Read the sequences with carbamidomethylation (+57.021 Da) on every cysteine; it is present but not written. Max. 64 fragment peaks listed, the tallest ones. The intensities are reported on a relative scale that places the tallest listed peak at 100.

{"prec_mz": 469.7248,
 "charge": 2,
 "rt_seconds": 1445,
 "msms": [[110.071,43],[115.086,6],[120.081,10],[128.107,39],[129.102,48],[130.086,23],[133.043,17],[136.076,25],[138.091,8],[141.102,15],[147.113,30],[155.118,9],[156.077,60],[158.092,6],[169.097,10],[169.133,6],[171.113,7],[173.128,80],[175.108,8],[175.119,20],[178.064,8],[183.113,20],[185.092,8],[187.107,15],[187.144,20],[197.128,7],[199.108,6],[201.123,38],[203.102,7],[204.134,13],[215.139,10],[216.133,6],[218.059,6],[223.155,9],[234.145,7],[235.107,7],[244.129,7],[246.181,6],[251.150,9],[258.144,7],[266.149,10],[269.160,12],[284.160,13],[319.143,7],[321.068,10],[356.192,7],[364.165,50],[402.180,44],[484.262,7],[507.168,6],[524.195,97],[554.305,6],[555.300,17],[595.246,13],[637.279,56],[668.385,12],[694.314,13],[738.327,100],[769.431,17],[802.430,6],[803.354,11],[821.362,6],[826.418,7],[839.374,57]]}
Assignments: y6 at 738.327; y4 at 524.195; a2 at 173.128; y7 at 839.374; y5 at 637.279; y3 at 364.165; y1-H2O at 129.102; b2 at 201.123; y1 at 147.113; y1-NH3 at 130.086; b2-H2O at 183.113; internal TL-CO at 187.144; imm. C(cam) at 133.043; y2-NH3 at 187.107; b3-H2O at 284.160; y2 at 204.134; internal TL at 215.139; internal CC at 321.068; internal TT-CO at 175.108; internal TT-H2O at 185.092; internal TL-H2O at 197.128; internal TT at 203.102; y5^2 at 319.143; y4-NH3 at 507.168; y7-H2O at 821.362; internal CG at 218.059
Candidate peptides:
1. VTTLCCGK 0.99
Modified residues: only the fixed ones
Calculated monoisotopic mass: 937.4361 Da
Precursor error: -1.1 ppm
Matched intensity: 59%
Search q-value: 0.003
Protein: Rhodopsin (RHO, P02699)
Residues: 318-325
Organism: Bos taurus

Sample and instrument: The origin of the sample is Bos taurus. Recorded for this sample: material: rod outer segment membranes. Proteins were cut into peptides with trypsin. Acquired on Orbitrap Exploris 480 with HCD.